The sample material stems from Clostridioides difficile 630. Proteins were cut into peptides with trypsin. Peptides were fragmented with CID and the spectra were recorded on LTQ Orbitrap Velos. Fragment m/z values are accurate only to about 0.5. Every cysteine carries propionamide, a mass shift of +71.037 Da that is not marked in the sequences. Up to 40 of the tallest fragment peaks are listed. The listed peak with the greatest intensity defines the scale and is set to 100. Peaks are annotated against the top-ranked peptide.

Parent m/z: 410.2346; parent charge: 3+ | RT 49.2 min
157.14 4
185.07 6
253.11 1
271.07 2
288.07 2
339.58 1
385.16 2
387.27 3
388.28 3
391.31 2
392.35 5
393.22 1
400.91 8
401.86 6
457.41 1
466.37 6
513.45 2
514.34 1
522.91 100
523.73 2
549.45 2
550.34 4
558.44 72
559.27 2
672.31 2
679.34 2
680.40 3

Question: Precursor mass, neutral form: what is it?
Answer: 1227.682 Da, calculated as (m/z − 1.00728) × 3.

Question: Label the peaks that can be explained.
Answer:
  157.14 a2
  185.07 b2
  392.35 b7^2
  466.37 y8^2
  522.91 y9^2
  549.45 y10-H2O^2
  558.44 y10^2

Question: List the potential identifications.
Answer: IALEIDKGNQK
Estimated probability: 99%

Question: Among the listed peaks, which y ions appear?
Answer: y8, y9 and y10.